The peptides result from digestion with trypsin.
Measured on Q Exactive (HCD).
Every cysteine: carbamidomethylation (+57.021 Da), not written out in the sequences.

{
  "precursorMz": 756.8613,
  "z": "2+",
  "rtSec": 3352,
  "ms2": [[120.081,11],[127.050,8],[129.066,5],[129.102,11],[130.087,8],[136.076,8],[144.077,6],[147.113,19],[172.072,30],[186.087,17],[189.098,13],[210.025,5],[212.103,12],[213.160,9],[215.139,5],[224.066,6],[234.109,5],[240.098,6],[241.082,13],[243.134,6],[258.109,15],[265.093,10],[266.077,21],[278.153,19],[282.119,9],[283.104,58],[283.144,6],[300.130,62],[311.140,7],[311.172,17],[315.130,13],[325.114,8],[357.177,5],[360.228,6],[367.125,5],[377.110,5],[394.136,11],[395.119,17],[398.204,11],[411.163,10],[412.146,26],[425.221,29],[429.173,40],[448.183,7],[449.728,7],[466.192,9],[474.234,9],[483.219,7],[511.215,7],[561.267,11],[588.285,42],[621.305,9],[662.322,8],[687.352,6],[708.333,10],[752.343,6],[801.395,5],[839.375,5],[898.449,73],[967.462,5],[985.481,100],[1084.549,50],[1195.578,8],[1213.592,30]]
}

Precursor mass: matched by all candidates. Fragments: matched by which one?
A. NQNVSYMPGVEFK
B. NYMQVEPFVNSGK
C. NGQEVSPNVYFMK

Answer C: NGQEVSPNVYFMK. A count of matched b and y ions gives 1 for A, 1 for B and 14 for C.

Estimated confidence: confident, 99%
Peaks accounted for:
imm F: 120.081
y1-H2O: 129.102
y1-NH3: 130.087
imm Y: 136.076
a2: 144.077
y1: 147.113
b2: 172.072
int. GQ: 186.087
int. PN: 212.103
int. QE-H2O: 240.098
int. QE: 258.109
y2: 278.153
b3-H2O: 282.119
b3-NH3: 283.104
int. YF-CO: 283.144
b3: 300.130
int. YF: 311.140
int. PNV: 311.172
int. GQE: 315.130
int. QEV: 357.177
int. VSPN: 398.204
b4-H2O: 411.163
b4-NH3: 412.146
y3: 425.221
b4: 429.173
y7(2+): 449.728
int. PNVY: 474.234
b5-NH3: 511.215
y4: 588.285
int. PNVYF: 621.305
y11-H2O(2+): 662.322
y5: 687.352
int. PNVYFM: 752.343
y6: 801.395
y7: 898.449
y8-H2O: 967.462
y8: 985.481
y9: 1084.549
y10-H2O: 1195.578
y10: 1213.592